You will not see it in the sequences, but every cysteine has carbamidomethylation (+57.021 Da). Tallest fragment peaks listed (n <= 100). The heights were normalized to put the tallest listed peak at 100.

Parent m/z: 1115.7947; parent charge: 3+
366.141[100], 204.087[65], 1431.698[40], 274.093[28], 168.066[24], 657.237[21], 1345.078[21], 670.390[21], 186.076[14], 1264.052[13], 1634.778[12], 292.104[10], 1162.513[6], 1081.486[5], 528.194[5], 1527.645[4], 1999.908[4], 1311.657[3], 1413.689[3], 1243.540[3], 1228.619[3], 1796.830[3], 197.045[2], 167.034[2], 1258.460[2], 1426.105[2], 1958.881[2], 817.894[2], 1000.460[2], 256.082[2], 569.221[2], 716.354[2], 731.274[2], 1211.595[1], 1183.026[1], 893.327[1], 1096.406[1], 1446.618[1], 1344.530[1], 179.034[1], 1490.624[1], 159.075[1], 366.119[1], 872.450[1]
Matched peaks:
y6: 670.390
y8: 872.450
HexNAc-2H2O: 168.066
HexNAc-H2O: 186.076
HexNAc: 204.087
NeuAc-H2O: 274.093
NeuAc: 292.104
HexHexNAc: 366.141
Hex2HexNAc: 528.194
HexHexNAcNeuAc: 657.237
Y1 2+: 716.354
Y2 2+: 817.894
Y0: 1228.619
Y1: 1431.698
Y2: 1634.778
Y3: 1796.830
Y4: 1958.881
Putative IDs:
- EN(HexNAc5Hex5NeuAc1)ISDPTSPLR | 0.90
PTMs: an N-glycan of composition HexNAc5Hex5NeuAc1 on N2
Explained intensity: 80%
Protein: Immunoglobulin J chain (JCHAIN, P01591)
Position in protein: 70-80
Organism: Homo sapiens

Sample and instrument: organism=Homo sapiens. Protein digestion was performed with trypsin. MS instrument: Orbitrap Fusion Lumos | fragmentation: HCD.